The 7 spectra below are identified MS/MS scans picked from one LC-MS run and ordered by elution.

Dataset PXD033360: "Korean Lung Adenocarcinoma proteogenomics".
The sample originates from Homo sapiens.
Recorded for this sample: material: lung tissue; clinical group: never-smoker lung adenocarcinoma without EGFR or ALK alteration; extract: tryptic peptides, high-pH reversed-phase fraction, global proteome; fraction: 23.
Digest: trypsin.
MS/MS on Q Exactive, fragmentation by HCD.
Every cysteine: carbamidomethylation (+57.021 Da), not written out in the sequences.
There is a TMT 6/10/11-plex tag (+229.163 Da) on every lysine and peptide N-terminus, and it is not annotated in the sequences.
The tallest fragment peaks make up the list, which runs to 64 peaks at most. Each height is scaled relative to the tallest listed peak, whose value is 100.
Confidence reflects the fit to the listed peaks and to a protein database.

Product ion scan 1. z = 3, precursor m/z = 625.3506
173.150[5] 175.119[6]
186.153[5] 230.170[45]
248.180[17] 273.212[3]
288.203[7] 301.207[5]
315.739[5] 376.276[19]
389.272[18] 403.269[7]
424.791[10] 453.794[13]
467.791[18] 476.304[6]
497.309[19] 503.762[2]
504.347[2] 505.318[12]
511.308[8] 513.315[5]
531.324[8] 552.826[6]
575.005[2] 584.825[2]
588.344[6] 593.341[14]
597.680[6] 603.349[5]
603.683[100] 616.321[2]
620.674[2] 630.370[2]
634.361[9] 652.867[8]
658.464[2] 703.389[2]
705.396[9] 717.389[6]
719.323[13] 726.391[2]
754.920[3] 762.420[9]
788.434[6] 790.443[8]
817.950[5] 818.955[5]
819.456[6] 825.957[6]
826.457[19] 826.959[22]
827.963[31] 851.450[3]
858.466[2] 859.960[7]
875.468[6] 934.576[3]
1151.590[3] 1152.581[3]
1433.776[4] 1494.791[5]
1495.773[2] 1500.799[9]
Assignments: 376.276 (y1 +K); 505.318 (y2 +E); 634.361 (y3 +E); 705.396 (y4 +A); 301.207 (b1 +A); 658.464 (b2 +K); 403.269 (b3^2 +F); 934.576 (b4 +E); 467.791 (b4^2); 511.308 (b5^2 +S); 584.825 (b6^2 +M[+15.9949]); 788.434 (y5-CH4SO); 875.468 (y6-CH4SO); 1433.776 (b9-CH4SO); 273.212 (a1); 603.683 (p-CH4SO^3); 230.170 (whole tag)
Best match: AKFESM[+15.9949]AEEK at M+1
Confidence: high
PTMs: oxidation on M6

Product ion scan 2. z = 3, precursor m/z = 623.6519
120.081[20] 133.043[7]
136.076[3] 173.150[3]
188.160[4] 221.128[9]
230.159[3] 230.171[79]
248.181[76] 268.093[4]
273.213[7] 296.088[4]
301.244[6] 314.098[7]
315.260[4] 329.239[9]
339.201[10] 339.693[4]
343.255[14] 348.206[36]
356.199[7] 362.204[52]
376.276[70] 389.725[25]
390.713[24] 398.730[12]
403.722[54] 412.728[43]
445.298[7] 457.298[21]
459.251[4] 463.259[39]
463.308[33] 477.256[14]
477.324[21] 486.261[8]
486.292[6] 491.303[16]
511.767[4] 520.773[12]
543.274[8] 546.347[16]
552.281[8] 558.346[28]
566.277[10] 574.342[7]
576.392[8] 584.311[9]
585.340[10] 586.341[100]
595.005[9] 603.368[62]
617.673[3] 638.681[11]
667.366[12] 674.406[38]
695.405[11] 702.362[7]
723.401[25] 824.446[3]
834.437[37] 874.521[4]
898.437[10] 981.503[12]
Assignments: 376.276 (y1 +K); 463.308 (y2 +S); 667.366 (y4 +GM[+15.9949]); 898.437 (y6 +CA); 343.255 (b1 +L); 457.298 (b2 +N); 586.341 (b3 +E); 723.401 (b4 +H); 362.204 (b4^2); 824.446 (b5 +T); 412.728 (b5^2); 486.261 (b6^2 +F); 566.277 (b7^2 +C); 445.298 (y2-H2O); 546.347 (y3-CH4SO); 603.368 (y4-CH4SO); 674.406 (y5-CH4SO); 834.437 (y6-CH4SO); 981.503 (y7-CH4SO); 403.722 (b5-H2O^2); 477.256 (b6-H2O^2); 315.260 (a1); 558.346 (a3); 695.405 (a4); 120.081 (F immonium); 133.043 (C(cam) immonium); 230.171 (whole tag)
Best match: LNEHTFCAGM[+15.9949]SK
Confidence: high
PTMs: oxidation on M10
Peptide ends: one end was not made by the enzyme

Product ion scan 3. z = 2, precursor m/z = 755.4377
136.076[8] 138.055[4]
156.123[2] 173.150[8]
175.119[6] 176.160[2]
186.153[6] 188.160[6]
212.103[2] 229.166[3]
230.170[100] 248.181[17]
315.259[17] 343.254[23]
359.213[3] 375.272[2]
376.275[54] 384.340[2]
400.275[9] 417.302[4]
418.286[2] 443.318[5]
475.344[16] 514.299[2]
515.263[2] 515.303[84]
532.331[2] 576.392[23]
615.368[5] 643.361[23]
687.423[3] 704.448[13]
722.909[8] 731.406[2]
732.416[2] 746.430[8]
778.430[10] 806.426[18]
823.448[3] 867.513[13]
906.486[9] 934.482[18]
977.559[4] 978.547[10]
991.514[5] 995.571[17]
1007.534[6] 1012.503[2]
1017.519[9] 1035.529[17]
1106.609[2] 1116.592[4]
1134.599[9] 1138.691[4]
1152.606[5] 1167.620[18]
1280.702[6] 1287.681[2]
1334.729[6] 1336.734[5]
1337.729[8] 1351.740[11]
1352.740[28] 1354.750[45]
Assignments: 376.275 (y1 +K); 475.344 (y2 +V); 576.392 (y3 +T); 704.448 (y4 +Q); 867.513 (y5 +Y); 995.571 (y6 +Q); 1167.620 (y8 +GD); 343.254 (b1 +L); 400.275 (b2 +G); 515.303 (b3 +D); 643.361 (b4 +Q); 806.426 (b5 +Y); 934.482 (b6 +Q); 1035.529 (b7 +T); 1134.599 (b8 +V); 687.423 (y4-NH3); 977.559 (y6-H2O); 978.547 (y6-NH3); 1017.519 (b7-H2O); 1116.592 (b8-H2O); 315.259 (a1); 615.368 (a4); 778.430 (a5); 906.486 (a6); 1007.534 (a7); 1106.609 (a8); 746.430 (p-H2O^2); 136.076 (Y immonium); 230.170 (whole tag)
Best match: LGDQYQTVK
Confidence: high
PTMs: only the fixed ones
Peptide ends: one end was not made by the enzyme

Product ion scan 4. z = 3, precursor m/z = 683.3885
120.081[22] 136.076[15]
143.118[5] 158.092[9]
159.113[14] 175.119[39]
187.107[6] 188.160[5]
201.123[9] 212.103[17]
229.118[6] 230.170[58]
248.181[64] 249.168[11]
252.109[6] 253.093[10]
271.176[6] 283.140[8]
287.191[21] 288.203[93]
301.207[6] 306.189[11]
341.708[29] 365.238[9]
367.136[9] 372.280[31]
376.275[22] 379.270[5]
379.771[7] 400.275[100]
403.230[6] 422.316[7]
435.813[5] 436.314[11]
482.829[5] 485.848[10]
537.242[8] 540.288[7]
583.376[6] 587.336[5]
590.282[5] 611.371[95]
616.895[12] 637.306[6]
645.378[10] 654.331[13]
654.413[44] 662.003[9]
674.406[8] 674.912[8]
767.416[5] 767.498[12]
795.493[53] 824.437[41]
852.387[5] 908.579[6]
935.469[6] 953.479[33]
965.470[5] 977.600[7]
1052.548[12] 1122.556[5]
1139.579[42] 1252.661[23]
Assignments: 175.119 (y1 +R); 288.203 (y2 +I); 403.230 (y3 +D); 540.288 (y4 +H); 654.331 (y5 +N); 767.416 (y6 +I); 824.437 (y7 +G); 953.479 (y8 +E); 1052.548 (y9 +V); 1139.579 (y10 +S); 1252.661 (y11 +I); 287.191 (b1 +G); 400.275 (b2 +I); 611.371 (b4 +PN); 795.493 (b6 +AI); 908.579 (b7 +I); 158.092 (y1-NH3); 271.176 (y2-NH3); 637.306 (y5-NH3); 935.469 (y8-H2O); 1122.556 (y10-NH3); 977.600 (b8-H2O); 372.280 (a2); 583.376 (a4); 767.498 (a6); 159.113 (internal SV-CO); 187.107 (internal SV); 201.123 (internal IS); 212.103 (internal PN); 229.118 (internal VE); 252.109 (internal NH); 253.093 (internal HD); 283.140 (internal PNA); 367.136 (internal NHD); 230.170 (whole tag)
Best match: GIPNAIISVEGINHDIR at M+1
Confidence: high
PTMs: only the fixed ones

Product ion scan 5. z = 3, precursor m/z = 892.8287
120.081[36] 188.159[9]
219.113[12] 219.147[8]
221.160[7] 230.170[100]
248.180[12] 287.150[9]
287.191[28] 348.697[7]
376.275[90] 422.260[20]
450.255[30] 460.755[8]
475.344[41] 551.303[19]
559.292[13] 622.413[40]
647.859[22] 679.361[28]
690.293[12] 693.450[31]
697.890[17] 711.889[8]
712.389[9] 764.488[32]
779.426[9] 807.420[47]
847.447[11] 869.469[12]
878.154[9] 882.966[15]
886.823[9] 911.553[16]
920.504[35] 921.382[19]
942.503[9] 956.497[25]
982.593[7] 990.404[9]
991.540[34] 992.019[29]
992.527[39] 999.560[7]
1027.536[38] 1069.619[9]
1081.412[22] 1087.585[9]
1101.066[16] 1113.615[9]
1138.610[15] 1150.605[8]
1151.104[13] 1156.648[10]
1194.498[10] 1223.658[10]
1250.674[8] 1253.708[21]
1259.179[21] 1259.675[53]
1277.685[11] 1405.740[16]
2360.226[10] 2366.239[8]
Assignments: 376.275 (y1 +K); 475.344 (y2 +V); 622.413 (y3 +F); 693.450 (y4 +A); 764.488 (y5 +A); 911.553 (y6 +F); 982.593 (y7 +A); 1069.619 (y8 +S); 1156.648 (y9 +S); 1253.708 (y10 +P); 1113.615 (y18^2); 287.191 (b1 +G); 450.255 (b2 +Y); 551.303 (b3 +T); 679.361 (b4 +Q); 807.420 (b5 +Q); 920.504 (b6 +L); 991.540 (b7 +A); 1138.610 (b8 +F); 647.859 (b9^2 +R); 711.889 (b10^2 +Q); 847.447 (b13^2 +PSS); 882.966 (b14^2 +A); 956.497 (b15^2 +F); 992.019 (b16^2 +A); 1027.536 (b17^2 +A); 1101.066 (b18^2 +F); 1150.605 (b19^2 +V); 1277.685 (b9-NH3); 1405.740 (b10-NH3); 422.260 (a2); 779.426 (a5); 886.823 (p-NH3^3); 219.113 (internal AF); 120.081 (F immonium); 230.170 (whole tag); 712.389 (b10^2+i); 992.527 (b16^2+i); 1151.104 (b19^2+i)
Best match: GYTQQLAFRQPSSAFAAFVK at M+1
Confidence: high
PTMs: only the fixed ones

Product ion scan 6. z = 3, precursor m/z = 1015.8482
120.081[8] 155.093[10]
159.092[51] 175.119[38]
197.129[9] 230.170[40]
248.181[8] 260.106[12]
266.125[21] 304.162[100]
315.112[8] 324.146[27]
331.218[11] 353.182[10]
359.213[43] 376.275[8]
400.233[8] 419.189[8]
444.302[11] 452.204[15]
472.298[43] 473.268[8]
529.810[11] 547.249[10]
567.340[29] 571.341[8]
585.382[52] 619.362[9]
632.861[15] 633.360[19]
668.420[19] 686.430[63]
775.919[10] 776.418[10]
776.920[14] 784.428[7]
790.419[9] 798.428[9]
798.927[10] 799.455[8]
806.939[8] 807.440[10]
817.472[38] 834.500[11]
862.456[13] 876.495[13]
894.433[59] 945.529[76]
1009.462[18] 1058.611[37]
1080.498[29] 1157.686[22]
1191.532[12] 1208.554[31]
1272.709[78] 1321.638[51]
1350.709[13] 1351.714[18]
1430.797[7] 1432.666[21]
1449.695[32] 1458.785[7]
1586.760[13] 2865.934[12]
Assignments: 175.119 (y1 +R); 304.162 (y2 +E); 419.189 (y3 +D); 547.249 (y4 +Q); 894.433 (y7 +SFI); 1009.462 (y8 +D); 1080.498 (y9 +A); 1208.554 (y10 +Q); 1321.638 (y11 +L); 1449.695 (y12 +Q); 1586.760 (y13 +H); 359.213 (b1 +E); 472.298 (b2 +L); 585.382 (b3 +L); 686.430 (b4 +T); 817.472 (b5 +M); 945.529 (b6 +Q); 1058.611 (b7 +L); 1157.686 (b8 +V); 1272.709 (b9 +D); 1458.785 (b10 +W); 798.428 (b11^2 +H); 862.456 (b12^2 +Q); 1191.532 (y10-NH3); 1432.666 (y12-NH3); 668.420 (b4-H2O); 799.455 (b5-H2O); 331.218 (a1); 444.302 (a2); 1430.797 (a10); 260.106 (internal MQ); 266.125 (internal HQ); 324.146 (internal WH); 452.204 (internal WHQ); 120.081 (F immonium); 159.092 (W immonium); 230.170 (whole tag); 798.927 (b11^2+i)
Best match: ELLTMQLVDWHQLQADSFIQDER at M+1
Confidence: high
PTMs: only the fixed ones

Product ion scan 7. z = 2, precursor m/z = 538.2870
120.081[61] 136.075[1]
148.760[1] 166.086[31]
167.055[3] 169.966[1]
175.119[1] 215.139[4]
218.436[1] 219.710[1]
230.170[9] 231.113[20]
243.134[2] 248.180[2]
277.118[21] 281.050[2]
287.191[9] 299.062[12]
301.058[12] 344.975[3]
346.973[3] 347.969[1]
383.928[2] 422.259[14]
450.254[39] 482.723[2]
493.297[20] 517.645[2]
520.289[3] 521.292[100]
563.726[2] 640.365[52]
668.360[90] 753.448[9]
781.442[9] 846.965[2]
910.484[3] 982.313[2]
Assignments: 166.086 (y1 +F); 287.191 (b1 +G); 450.254 (b2 +Y); 521.292 (b3 +A); 668.360 (b4 +F); 781.442 (b5 +I); 910.484 (b6 +E); 277.118 (y2-H2O); 422.259 (a2); 493.297 (a3); 640.365 (a4); 753.448 (a5); 215.139 (internal IE-CO); 243.134 (internal IE); 120.081 (F immonium); 136.075 (Y immonium); 230.170 (whole tag)
Best match: GYAFIEF
Confidence: high
PTMs: only the fixed ones
Peptide ends: one end was not made by the enzyme